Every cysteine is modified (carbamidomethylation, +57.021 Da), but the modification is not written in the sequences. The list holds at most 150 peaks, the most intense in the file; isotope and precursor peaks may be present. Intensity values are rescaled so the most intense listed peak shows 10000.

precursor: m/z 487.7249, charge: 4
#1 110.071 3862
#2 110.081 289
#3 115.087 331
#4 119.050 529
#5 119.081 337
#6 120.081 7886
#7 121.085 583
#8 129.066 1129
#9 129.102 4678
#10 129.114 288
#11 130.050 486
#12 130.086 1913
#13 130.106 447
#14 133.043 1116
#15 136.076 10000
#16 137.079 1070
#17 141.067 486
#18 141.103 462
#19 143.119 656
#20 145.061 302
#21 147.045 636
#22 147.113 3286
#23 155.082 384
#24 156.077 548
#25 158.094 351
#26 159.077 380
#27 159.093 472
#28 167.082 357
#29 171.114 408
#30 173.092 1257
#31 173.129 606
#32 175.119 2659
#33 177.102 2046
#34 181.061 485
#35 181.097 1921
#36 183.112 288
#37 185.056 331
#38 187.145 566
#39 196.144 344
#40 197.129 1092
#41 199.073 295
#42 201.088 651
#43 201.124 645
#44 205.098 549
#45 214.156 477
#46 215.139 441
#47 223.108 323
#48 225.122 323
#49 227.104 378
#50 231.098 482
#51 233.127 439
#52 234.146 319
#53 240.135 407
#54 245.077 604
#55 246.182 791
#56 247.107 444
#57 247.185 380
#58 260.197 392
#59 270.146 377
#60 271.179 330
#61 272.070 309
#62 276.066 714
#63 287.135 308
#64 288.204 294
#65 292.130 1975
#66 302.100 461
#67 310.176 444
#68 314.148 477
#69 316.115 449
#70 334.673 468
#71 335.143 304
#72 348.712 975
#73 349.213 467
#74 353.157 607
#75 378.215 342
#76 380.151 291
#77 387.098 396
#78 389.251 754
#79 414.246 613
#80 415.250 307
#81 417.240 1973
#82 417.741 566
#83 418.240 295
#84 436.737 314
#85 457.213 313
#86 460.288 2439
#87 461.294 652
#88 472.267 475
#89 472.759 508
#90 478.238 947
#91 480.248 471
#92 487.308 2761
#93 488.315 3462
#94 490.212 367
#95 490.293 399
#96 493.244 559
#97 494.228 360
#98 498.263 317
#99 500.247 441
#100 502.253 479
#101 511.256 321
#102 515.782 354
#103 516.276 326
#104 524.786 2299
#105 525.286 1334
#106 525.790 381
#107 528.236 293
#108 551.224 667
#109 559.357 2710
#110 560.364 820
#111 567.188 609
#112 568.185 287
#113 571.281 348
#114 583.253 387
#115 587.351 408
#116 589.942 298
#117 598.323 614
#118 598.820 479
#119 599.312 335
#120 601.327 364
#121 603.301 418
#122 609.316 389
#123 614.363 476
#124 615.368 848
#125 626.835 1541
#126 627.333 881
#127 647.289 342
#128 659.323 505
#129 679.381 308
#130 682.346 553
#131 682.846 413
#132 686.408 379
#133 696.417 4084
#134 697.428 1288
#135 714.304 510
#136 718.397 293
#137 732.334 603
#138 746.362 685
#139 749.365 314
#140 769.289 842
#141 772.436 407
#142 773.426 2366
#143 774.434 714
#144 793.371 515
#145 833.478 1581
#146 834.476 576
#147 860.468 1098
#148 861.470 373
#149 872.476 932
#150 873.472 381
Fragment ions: y1 +R 175.119, y2 +I 288.204, y3 +T 389.251, y4 +A 460.288, y5 +V 559.357, y6 +H 696.417, y6++ 348.712, y7 +H 833.478, y7++ 417.240, y9++ +SQ 524.786, y10++ +F 598.323, y11++ +G 626.835, b2 +YQ 292.130, b4 +CD 567.188, y1-NH3 158.094, y2-NH3 271.179, y8-H2O++ 472.267, y8-NH3++ 472.759, y9-H2O++ 515.782, y9-NH3++ 516.276, y12-H2O++ 682.346, int VA-CO 143.119, int AT-H2O 155.082, int VA 171.114, int AT 173.092, int GF-CO 177.102, int TI-CO 187.145, int TI-H2O 197.129, int GF 205.098, int TI 215.139, int DE 245.077, int CD 276.066, int DEG 302.100, int SQH 353.157, int QHHV 502.253, H immonium 110.071, F immonium 120.081, R immonium 129.114, C(cam) immonium 133.043, Y immonium 136.076, F immonium 13C 121.085, Y immonium 13C 137.079, y6++ 13C 349.213, y7++ 13C 417.741, y7++ 13C2 418.240, y4 13C 461.294, y9++ 13C 525.286, y9++ 13C2 525.790, y5 13C 560.364, y10++ 13C 598.820, y11++ 13C 627.333, y12-H2O++ 13C 682.846, y7 13C 834.476
Candidate peptides:
1. YQCDEGFSQHHVATIR [very high, 99%]
Formula: C83H122N26O27S
Calculated monoisotopic mass: 1946.8693 Da
Precursor error: +0.6 ppm
Intensity explained: 53%
Bond coverage: 12 of 15
Source protein: Neurocan (NCAN, G1U0U6)
Location: 1098-1113
Taxon: Oryctolagus cuniculus
Measured neutral mass: 1946.870 Da
Residues whose order the peaks leave open: Y1-Q2, C3-D4, S8-Q9

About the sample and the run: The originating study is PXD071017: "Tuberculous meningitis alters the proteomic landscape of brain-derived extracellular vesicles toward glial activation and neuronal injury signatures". In terms of species, the sample is from Oryctolagus cuniculus. Experimental condition: material: brain-derived extracellular vesicles. Proteolytic enzyme: trypsin. The mass spectrometer used for acquisition was Orbitrap Exploris 240.